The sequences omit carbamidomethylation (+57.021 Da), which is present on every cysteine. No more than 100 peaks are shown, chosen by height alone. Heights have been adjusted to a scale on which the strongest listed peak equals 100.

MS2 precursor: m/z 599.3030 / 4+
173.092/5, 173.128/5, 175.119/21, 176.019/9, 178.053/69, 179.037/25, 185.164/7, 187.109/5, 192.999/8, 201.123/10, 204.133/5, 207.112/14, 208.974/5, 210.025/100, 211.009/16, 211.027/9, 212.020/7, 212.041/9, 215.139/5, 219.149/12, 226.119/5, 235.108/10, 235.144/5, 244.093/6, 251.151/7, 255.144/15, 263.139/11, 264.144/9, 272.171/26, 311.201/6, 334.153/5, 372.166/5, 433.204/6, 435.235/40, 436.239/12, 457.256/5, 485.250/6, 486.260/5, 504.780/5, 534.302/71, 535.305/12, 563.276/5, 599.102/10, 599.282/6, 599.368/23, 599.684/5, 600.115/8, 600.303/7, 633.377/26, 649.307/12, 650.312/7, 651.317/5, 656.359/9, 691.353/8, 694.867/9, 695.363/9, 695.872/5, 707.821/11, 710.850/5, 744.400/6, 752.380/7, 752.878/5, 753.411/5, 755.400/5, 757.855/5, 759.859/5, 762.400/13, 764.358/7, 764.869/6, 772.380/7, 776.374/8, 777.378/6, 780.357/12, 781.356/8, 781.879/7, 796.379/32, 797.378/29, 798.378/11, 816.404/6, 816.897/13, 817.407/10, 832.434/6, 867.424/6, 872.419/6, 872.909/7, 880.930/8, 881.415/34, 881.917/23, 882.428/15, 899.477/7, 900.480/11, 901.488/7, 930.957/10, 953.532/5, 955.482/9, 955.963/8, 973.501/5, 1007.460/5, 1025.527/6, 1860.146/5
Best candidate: YAIHYDKN(deam)GRPSGTAEVVYPR - 0.98
Modified residues: deamidation on N8; Calculated mass: 2393.1764 Da; Error: +2.7 ppm; Intensity explained: 36%; Cleavages seen: 10 of 20; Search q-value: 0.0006; Measured neutral mass: 2393.183 Da
Matched peaks: 175.119 y1 | 272.171 y2 | 435.235 y3 | 534.302 y4 | 633.377 y5 | 762.400 y6 | 694.867 y13++ | 752.380 y14++ | 955.482 y17++ | 235.108 b2 | 485.250 b4 | 816.897 b15++ | 881.415 b16++ | 930.957 b17++ | 255.144 y2-NH3 | 744.400 y6-H2O | 973.501 y9-H2O | 772.380 b14-H2O++ | 872.419 b16-H2O++ | 872.909 b16-NH3++ | 207.112 a2 | 457.256 a4 | 436.239 y3 13C | 535.305 y4 13C | 695.363 y13++ 13C | 752.878 y14++ 13C | 881.917 b16++ 13C

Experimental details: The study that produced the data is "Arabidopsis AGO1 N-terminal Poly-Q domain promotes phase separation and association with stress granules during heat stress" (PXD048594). The sample is from Arabidopsis thaliana. Sample conditions: material: seedlings, GFP immunoprecipitate. Proteolysis was carried out with trypsin. Mass spectrometer: Q Exactive Plus.